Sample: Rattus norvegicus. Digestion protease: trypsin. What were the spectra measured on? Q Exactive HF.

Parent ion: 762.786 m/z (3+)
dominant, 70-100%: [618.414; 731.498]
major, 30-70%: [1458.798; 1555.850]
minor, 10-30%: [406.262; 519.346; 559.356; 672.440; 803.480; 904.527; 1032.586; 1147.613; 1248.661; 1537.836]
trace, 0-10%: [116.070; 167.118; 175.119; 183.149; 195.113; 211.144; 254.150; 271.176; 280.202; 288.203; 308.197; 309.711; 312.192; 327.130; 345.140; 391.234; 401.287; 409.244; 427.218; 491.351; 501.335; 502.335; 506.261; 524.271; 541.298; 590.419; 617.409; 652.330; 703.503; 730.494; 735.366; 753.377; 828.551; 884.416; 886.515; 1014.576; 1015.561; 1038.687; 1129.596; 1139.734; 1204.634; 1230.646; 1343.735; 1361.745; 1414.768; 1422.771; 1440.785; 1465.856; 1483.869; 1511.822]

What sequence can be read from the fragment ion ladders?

A precursor at m/z 762.786 with charge 3+ means a neutral mass of 2285.336 Da.

y-ion ladder, read starting at the C-terminus, from H2O plus a proton (19.018):
y1 175.119: +156.101 = R
y2 288.203: +113.084 = L/I
y3 401.287: +113.084 = L/I
y4 502.335: +101.048 = T
y5 559.356: +57.021 = G
y6 672.440: +113.084 = L/I
y7 803.480: +131.040 = M
y8 904.527: +101.047 = T
y9 1032.586: +128.059 = Q
y10 1147.613: +115.027 = D
y11 1248.661: +101.048 = T
y12 1361.745: +113.084 = L/I
y13 1458.798: +97.053 = P
y14 1555.850: +97.052 = P
Mass difference, last y ion to MH+: 730.49 = unidentified residues

Beginning at a proton (1.007), read the b ions from the N-terminus:
b1 406.262: +405.255 = T with the terminal +304.21
b2 519.346: +113.084 = L/I
b3 618.414: +99.068 = V
b4 731.498: +113.084 = L/I
b5 828.551: +97.053 = P
b7 1038.687: +210.136 = a gap, perhaps L/I + P
b8 1139.734: +101.047 = T
b 1483.869: +344.135 = unidentified residues

[+304.2071]-TIVLPPLTDQTMIGTLLR is the matched peptide, and its calculated mass is 2285.335 Da. The ladders do not distinguish L from I.

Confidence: 0.99
Fragment matches: 175.119 y1, 288.203 y2, 401.287 y3, 502.335 y4, 559.356 y5, 672.440 y6, 803.480 y7, 904.527 y8, 1032.586 y9, 1147.613 y10, 1248.661 y11, 1361.745 y12, 1458.798 y13, 1555.850 y14, 406.262 b1, 519.346 b2, 618.414 b3, 731.498 b4, 828.551 b5, 1038.687 b7, 1139.734 b8, 1483.869 b11, 271.176 y2-NH3, 886.515 y8-H2O, 1014.576 y9-H2O, 1015.561 y9-NH3, 1129.596 y10-H2O, 1230.646 y11-H2O, 1343.735 y12-H2O, 1440.785 y13-H2O, 1537.836 y14-H2O, 501.335 b2-H2O, 1465.856 b11-H2O, 491.351 a2, 590.419 a3, 703.503 a4, 167.118 internal PP-CO, 183.149 internal LP-CO, 195.113 internal PP, 211.144 internal LP, 308.197 internal LPP, 312.192 internal PLT, 327.130 internal TDQ-H2O, 345.140 internal TDQ, 409.244 internal PPLT, 427.218 internal PLTD, 524.271 internal PPLTD, 652.330 internal PPLTDQ